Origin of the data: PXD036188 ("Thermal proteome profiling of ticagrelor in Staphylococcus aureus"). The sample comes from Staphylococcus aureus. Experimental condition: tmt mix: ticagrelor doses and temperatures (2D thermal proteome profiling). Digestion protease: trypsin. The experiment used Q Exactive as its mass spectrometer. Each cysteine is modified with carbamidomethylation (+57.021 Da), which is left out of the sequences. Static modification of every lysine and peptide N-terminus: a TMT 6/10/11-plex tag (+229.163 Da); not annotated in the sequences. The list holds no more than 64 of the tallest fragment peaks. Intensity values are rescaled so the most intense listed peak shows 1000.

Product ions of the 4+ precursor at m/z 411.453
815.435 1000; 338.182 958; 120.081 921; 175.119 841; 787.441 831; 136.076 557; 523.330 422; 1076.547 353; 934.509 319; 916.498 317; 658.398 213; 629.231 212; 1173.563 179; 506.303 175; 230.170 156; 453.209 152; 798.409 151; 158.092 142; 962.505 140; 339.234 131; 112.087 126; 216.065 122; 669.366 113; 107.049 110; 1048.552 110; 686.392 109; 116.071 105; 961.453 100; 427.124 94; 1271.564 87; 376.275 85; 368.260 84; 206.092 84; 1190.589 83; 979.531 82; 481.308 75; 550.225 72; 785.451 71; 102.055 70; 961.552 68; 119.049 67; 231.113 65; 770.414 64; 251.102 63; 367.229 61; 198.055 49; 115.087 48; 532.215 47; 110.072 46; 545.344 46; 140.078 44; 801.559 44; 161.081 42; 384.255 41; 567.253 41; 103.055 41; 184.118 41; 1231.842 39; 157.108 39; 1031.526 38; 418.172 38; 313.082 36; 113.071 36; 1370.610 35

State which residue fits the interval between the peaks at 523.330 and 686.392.
The two peaks differ by 163.062; this matches tyrosine (Y), residue mass 163.063.

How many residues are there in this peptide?
The peptide is 10 residues long.

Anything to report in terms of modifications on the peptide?
Modifications to report: none.

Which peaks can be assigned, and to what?
175.119 → y1
338.182 → y2
453.209 → y3
567.253 → y4
367.229 → b1
184.118 → b1^2
523.330 → b2
686.392 → b3
815.435 → b4
962.505 → b5
1076.547 → b6
1190.589 → b7
157.108 → y1-18
158.092 → y1-17
161.081 → y2-17^2
550.225 → y4-17
506.303 → b2-17
669.366 → b3-17
798.409 → b4-17
1173.563 → b7-17
339.234 → a1
658.398 → a3
787.441 → a4
934.509 → a5
1048.552 → a6
102.055 → immonium E
110.072 → immonium H
112.087 → immonium R-17
120.081 → immonium F
136.076 → immonium Y
230.170 → cleaved tag

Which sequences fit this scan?
HRYEFNNDYR
Assignment confidence: firm, 99%
Other candidates: none

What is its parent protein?
CTP synthase (pyrG, P65923), residues 462 to 471.